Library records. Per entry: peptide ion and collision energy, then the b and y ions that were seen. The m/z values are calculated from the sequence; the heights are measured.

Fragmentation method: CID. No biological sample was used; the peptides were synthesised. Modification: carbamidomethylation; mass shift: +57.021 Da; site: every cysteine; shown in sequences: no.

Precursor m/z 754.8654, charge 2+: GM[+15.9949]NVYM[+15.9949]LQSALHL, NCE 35
'269.161': 7 (y(2))
'319.107': 7 (b(3))
'382.245': 4 (y(3))
'391.232': 2 (y(7)^2+)
'418.175': 22 (b(4))
'453.282': 8 (y(4))
'540.314': 34 (y(5))
'546.281': 2 (y(9)^2+)
'581.239': 5 (b(5))
'595.816': 1 (y(10)^2+)
'652.837': 9 (y(11)^2+)
'668.373': 16 (y(6))
'689.318': 18 (b(12)^2+)
'726.355': 3 (y(12)^2+)
'728.274': 6 (b(6))
'781.457': 16 (y(7))
'841.358': 11 (b(7))
'928.492': 21 (y(8))
'969.417': 21 (b(8))
'1056.449': 6 (b(9))
'1091.555': 100 (y(9))
'1127.486': 4 (b(10))
'1190.624': 7 (y(10))
'1240.570': 7 (b(11))
'1304.667': 11 (y(11))
'1377.629': 1 (b(12))

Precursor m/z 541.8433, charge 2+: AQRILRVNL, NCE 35
'200.103': 20 (b(2))
'235.148': 1 (b(4)^2+)
'246.145': 10 (y(2))
'251.161': 3 (y(4)^2+)
'291.690': 2 (b(5)^2+)
'307.703': 1 (y(5)^2+)
'345.213': 6 (y(3))
'356.204': 49 (b(3))
'364.245': 3 (y(6)^2+)
'369.740': 100 (b(6)^2+)
'419.275': 32 (b(7)^2+)
'442.295': 26 (y(7)^2+)
'469.288': 22 (b(4))
'501.314': 46 (y(4))
'506.325': 12 (y(8)^2+)
'582.372': 37 (b(5))
'614.398': 63 (y(5))
'727.482': 94 (y(6))
'738.473': 5 (b(6))
'837.542': 3 (b(7))
'883.584': 3 (y(7))
'951.585': 2 (b(8))

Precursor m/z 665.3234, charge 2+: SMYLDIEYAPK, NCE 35
'219.080': 12 (b(2))
'244.166': 23 (y(2))
'304.158': 1 (y(5)^2+)
'315.203': 21 (y(3))
'382.143': 37 (b(3))
'478.266': 24 (y(4))
'495.227': 21 (b(4))
'556.287': 70 (y(9)^2+)
'607.309': 29 (y(5))
'610.254': 16 (b(5))
'621.807': 3 (y(10)^2+)
'720.393': 20 (y(6))
'723.338': 16 (b(6))
'835.420': 90 (y(7))
'852.381': 17 (b(7))
'948.504': 64 (y(8))
'1015.444': 28 (b(8))
'1086.481': 48 (b(9))
'1111.567': 100 (y(9))
'1183.534': 2 (b(10))
'1242.608': 1 (y(10))

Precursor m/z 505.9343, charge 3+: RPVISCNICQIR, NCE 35
'175.119': 11 (y(1))
'177.118': 1 (b(3)^2+)
'208.634': 1 (y(3)^2+)
'233.660': 1 (b(4)^2+)
'254.161': 2 (b(2))
'277.176': 3 (b(5)^2+)
'288.203': 16 (y(2))
'288.650': 16 (y(4)^2+)
'345.192': 9 (y(5)^2+)
'353.230': 3 (b(3))
'357.192': 3 (b(6)^2+)
'402.213': 4 (y(6)^2+)
'414.213': 20 (b(7)^2+)
'416.262': 19 (y(3))
'466.314': 11 (b(4))
'470.755': 98 (b(8)^2+)
'482.229': 6 (y(7)^2+)
'525.745': 7 (y(8)^2+)
'550.771': 13 (b(9)^2+)
'553.346': 5 (b(5))
'576.292': 100 (y(4))
'582.287': 2 (y(9)^2+)
'614.800': 11 (b(10)^2+)
'631.821': 1 (y(10)^2+)
'671.342': 31 (b(11)^2+)
'680.347': 1 (y(11)^2+)
'689.376': 11 (y(5))
'713.376': 5 (b(6))
'803.419': 6 (y(6))
'827.419': 18 (b(7))
'940.503': 5 (b(8))
'963.450': 1 (y(7))
'1050.482': 1 (y(8))
'1100.534': 1 (b(9))
'1163.566': 1 (y(9))
'1228.593': 1 (b(10))